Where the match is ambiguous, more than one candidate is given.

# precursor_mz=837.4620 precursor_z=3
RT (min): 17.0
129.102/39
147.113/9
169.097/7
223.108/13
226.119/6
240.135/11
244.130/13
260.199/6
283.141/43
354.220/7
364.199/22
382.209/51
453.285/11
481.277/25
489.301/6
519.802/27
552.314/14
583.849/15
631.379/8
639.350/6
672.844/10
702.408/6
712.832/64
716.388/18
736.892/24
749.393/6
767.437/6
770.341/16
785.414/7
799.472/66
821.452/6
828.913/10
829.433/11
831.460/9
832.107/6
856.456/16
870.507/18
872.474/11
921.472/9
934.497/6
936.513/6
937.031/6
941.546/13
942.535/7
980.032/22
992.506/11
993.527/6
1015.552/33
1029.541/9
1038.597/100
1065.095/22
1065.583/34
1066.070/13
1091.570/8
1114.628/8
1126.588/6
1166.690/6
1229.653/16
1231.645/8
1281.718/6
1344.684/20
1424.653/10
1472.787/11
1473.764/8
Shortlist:
1) D[Dehydrated]GKVVASKFDTVDKPAAPAAATQLK: very likely
Modifications: dehydration on D1
Formula: C112H184N30O35
Monoisotopic mass: 2509.3540 Da
Precursor mass error: +4.0 ppm
Bond coverage: 17 of 24
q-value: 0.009
Stretches of unproven order: D1-K3, F9-D10, T11-V12, P18-A19, T22-Q23
Fragment assignments:
129.102/39 <y1-H2O>
147.113/9 <y1>
169.097/7 <internal PA>
223.108/13 <?>
226.119/6 <?>
240.135/11 <internal PAA>
244.130/13 <internal DK>
260.199/6 <y2>
283.141/43 <b3>
354.220/7 <?>
364.199/22 <b4-H2O>
382.209/51 <b4>
453.285/11 <a5>
481.277/25 <b5>
489.301/6 <y4>
519.802/27 <y11(2+)>
552.314/14 <b6>
583.849/15 <y12(2+)>
631.379/8 <y6>
639.350/6 <b7>
672.844/10 <b13(2+)>
702.408/6 <?>
712.832/64 <?>
716.388/18 <?>
736.892/24 <b14(2+)>
749.393/6 <?>
767.437/6 <b8>
770.341/16 <?>
785.414/7 <b15(2+)>
799.472/66 <y8>
821.452/6 <?>
828.913/10 <?>
829.433/11 <?>
831.460/9 <prec-H2O(3+)>
832.107/6 <?>
856.456/16 <b17(2+)>
870.507/18 <y9>
872.474/11 <y17(2+)>
921.472/9 <?>
934.497/6 <?>
936.513/6 <y18(2+)>
937.031/6 <?>
941.546/13 <y10>
942.535/7 <?>
980.032/22 <y19(2+)>
992.506/11 <?>
993.527/6 <?>
1015.552/33 <y20(2+)>
1029.541/9 <b10>
1038.597/100 <y11>
1065.095/22 <y21(2+)>
1065.583/34 <?>
1066.070/13 <?>
1091.570/8 <?>
1114.628/8 <y22(2+)>
1126.588/6 <?>
1166.690/6 <y12>
1229.653/16 <b12>
1231.645/8 <?>
1281.718/6 <y13>
1344.684/20 <b13>
1424.653/10 <?>
1472.787/11 <b14>
1473.764/8 <?>

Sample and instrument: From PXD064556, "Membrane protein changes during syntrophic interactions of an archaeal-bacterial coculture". The study's record names Nitratidesulfovibrio vulgaris str. Hildenborough and Methanococcus maripaludis S2. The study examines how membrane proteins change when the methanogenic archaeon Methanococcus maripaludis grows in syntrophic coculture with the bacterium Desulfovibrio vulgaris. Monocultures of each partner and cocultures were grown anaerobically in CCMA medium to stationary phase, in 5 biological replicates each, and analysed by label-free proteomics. Conditions of this sample: treatment: monoculture; material: whole cells; medium: CCMA medium, anaerobic, 37 °C; time: stationary phase. Enzyme: trypsin. Instrument used: Orbitrap Exploris 480. Fragmentation used: HCD.